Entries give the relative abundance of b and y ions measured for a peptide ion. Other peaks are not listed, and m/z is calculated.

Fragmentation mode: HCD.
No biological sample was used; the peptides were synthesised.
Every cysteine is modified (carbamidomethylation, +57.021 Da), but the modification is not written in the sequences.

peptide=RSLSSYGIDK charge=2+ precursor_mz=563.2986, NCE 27
147.11	589	y1
262.14	999	y2
347.68	20	b6^2
357.22	30	b3
375.22	90	y3
376.19	60	b7^2
432.25	130	y4
432.73	20	b8^2
444.26	40	b4
531.29	170	b5
595.31	50	y5
682.34	30	y6
694.35	200	b6
751.37	430	b7
769.37	30	y7
864.46	639	b8
882.46	20	y8
969.49	60	y9
979.48	639	b9

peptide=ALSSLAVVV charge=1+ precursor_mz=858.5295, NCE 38
185.13	943	b2
217.15	133	y2
272.16	766	b3
359.19	999	b4
472.28	222	b5
543.31	211	b6
642.38	44	b7

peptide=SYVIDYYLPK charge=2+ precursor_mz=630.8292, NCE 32
147.11	50	y1
244.17	669	y2
251.10	999	b2
350.17	220	b3
357.25	160	y3
463.26	30	b4
520.31	60	y4
683.38	140	y5
798.40	310	y6
911.49	360	y7
1010.56	240	y8

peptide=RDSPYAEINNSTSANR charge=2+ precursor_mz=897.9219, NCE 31
175.12	444	y1
272.14	999	b2
359.17	222	b3
619.28	166	b5
635.31	166	y6
690.32	55	b6
819.36	500	b7
863.40	55	y8
932.45	222	b8
976.48	444	y9
1046.49	55	b9
1105.52	166	y10
1160.53	166	b10
1176.56	55	y11
1436.68	278	y13
1523.71	389	y14

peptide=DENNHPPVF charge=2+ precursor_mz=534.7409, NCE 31
166.09	999	y1
245.08	310	b2
265.15	50	y2
354.14	60	b6^2
362.21	60	y3
459.26	699	y4
596.32	50	y5
610.22	539	b5
707.27	430	b6
804.33	130	b7
824.40	270	y7
903.40	490	b8

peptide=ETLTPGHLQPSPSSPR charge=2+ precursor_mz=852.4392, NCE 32
231.10	50	b2
272.17	40	y2
344.18	40	b3
445.23	40	b4
543.29	60	y5
553.29	90	y10^2
630.32	759	y6
680.85	160	y13^2
727.37	739	y7
736.36	40	b7
787.92	30	y15^2
849.45	40	b8
855.43	280	y8
968.52	360	y9
977.51	90	b9
1105.57	50	y10
1162.60	120	y11
1259.65	999	y12
1360.70	40	y13

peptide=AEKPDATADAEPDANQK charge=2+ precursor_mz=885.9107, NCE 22
147.11	30	y1
201.09	20	b2
275.17	70	y2
329.18	220	b3
389.21	70	y3
460.25	330	y4
541.26	240	b5
612.30	160	b6
672.33	579	y6
713.35	120	b7
721.82	320	y14^2
784.38	110	b8
785.87	749	y15^2
801.37	100	y7
812.86	140	b16^2
850.39	60	y16^2
872.41	440	y8
899.41	410	b9
970.45	110	b10
987.44	150	y9
1058.47	150	y10
1099.49	470	b11
1159.52	170	y11
1230.56	190	y12
1311.57	260	b13
1382.61	40	b14
1442.64	999	y14
1496.65	50	b15

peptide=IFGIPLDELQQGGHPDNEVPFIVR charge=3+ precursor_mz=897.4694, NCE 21
261.16	105	b2
318.18	314	b3
431.27	256	b4
631.39	23	y5
718.87	12	y13^2
846.93	12	y15^2
967.99	12	y17^2
1025.50	23	y18^2
1082.05	12	y19^2
1130.57	999	y20^2
1185.63	12	y10
1215.62	70	y22^2

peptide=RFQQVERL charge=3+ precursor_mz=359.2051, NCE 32
132.10	170	y1
216.62	70	b3^2
288.20	450	y2
304.18	949	b2
417.25	999	y3
432.24	490	b3
516.31	480	y4
560.29	250	b4
644.37	80	y5

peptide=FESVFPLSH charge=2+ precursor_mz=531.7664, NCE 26
156.08	180	y1
243.11	100	y2
277.12	609	b2
300.66	30	y5^2
356.19	20	y3
364.15	110	b3
393.71	20	y7^2
453.25	539	y4
463.22	50	b4
600.31	589	y5
610.29	20	b5
699.38	130	y6
786.41	999	y7
915.46	80	y8

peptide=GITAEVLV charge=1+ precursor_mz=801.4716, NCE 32
171.11	110	b2
231.17	200	y2
272.16	659	b3
343.20	360	b4
472.24	999	b5
571.31	769	b6